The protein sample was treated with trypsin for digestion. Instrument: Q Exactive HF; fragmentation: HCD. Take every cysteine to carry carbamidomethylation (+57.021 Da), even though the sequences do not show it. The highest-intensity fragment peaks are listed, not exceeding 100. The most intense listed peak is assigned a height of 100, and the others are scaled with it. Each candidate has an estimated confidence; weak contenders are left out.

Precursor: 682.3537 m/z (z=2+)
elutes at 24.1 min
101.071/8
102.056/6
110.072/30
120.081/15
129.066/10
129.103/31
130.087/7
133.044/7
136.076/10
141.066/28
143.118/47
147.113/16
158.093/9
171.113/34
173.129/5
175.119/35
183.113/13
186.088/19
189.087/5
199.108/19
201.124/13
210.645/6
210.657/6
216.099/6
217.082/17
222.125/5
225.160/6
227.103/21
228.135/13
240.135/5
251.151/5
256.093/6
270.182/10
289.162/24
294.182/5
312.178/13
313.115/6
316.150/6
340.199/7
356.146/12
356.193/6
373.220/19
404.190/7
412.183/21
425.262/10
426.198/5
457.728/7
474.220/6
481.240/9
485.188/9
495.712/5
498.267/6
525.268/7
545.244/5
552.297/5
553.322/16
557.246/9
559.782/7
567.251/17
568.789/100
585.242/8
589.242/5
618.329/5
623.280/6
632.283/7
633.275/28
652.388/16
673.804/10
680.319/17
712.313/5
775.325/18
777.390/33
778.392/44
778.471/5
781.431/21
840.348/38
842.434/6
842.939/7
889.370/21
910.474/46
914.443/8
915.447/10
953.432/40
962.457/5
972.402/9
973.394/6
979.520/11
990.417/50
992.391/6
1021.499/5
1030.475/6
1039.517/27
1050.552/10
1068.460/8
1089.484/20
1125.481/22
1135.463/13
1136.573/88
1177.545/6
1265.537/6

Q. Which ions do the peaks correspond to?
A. y1 +R 175.119; y2 +H 312.178; y3 +I 425.262; y4 +Q 553.322; y5 +V 652.388; y6 +E 781.431; y7 +E 910.474; y8 +E 1039.517; y9 +P 1136.573; y9^2 568.789; y10^2 +V 618.329; b2 +GA 129.066; b3 +V 228.135; b7 712.313; y1-NH3 158.093; y8-H2O 1021.499; y9-H2O^2 559.782; a2 101.071; int(PEE) 356.146; int(PEEE) 485.188; imm. E 102.056; imm. H 110.072

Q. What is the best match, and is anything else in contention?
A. GAVPEEEVQIHR
Certainty: 99%

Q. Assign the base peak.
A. The ion observed at m/z 568.789 is y9^2. It represents the last 9 residues (PEEEVQIHR), charge 2+.

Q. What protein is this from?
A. Small ribosomal subunit protein uS10 (LOC116290960, A0A6P8HBZ6, Actinia tenebrosa), residues 9 to 20.

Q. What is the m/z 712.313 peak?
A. The peak at m/z 712.313 comes from b7, that is, the first 7 residues (GAVPEEE), charge 1+.